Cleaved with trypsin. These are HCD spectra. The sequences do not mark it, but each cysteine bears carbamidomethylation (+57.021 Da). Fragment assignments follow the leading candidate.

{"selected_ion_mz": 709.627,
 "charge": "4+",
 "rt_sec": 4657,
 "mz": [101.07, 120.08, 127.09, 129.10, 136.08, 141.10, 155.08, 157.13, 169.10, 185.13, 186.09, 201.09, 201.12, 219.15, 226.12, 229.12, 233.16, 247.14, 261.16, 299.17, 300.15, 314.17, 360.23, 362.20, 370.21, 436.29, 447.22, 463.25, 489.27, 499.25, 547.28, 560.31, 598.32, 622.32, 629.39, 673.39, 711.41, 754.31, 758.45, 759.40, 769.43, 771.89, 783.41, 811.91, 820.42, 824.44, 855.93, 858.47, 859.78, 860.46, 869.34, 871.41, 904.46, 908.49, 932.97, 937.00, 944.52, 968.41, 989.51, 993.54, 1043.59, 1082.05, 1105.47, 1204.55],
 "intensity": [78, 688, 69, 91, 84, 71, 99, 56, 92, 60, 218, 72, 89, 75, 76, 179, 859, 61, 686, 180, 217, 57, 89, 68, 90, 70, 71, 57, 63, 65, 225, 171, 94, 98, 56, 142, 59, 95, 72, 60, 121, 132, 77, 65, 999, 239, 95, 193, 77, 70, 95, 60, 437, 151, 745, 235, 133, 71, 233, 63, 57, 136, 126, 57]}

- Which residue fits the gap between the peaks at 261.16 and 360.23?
  The gap comes to 99.07. The residue that fits is valine (V), residue mass 99.07.

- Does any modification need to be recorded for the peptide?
  The answer is no.

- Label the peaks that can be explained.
  y3 +SQK 362.20 | y4 +T 463.25 | y7 +DCM 869.34 | y8 +V 968.41 | y9 +H 1105.47 | y10 +V 1204.55 | y13++ +PLK 771.89 | y14++ +P 820.42 | y14+++ 547.28 | y15++ +A 855.93 | y16++ +P 904.46 | y17++ +G 932.97 | y17+++ 622.32 | y18++ +I 989.51 | y20++ +GQ 1082.05 | y21+++ +L 759.40 | b2 +LF 261.16 | b3 +V 360.23 | b4 +E 489.27 | b5 +A 560.31 | b6 +L 673.39 | b8 +GQ 858.47 | y1-H2O 129.10 | y14-NH3++ 811.91 | a2 233.16 | internal GP-CO 127.09 | internal PA-CO 141.10 | internal GP 155.08 | internal AL-CO 157.13 | internal PA 169.10 | internal AL 185.13 | internal GQ 186.09 | internal EA 201.09 | internal VE-CO 201.12 | internal FV-CO 219.15 | internal GPA 226.12 | internal VE 229.12 | internal FV 247.14 | internal LGQ 299.17 | internal VEA 300.15 | internal EAL 314.17 | internal ALGQ 370.21 | internal PPLK 436.29 | internal FVEA 447.22 | immonium Q 101.07 | immonium F 120.08

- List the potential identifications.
  LFVEALGQIGPAPPLKVHVDCMTSQK (very strong, 99%)

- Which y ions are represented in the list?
  y3, y4, y7, y8, y9, y10, y13, y14, y15, y16, y17, y18, y20 and y21.

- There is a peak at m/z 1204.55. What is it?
  At m/z 1204.55: y10, corresponding to the last 10 residues (VHVDCMTSQK), charge 1+.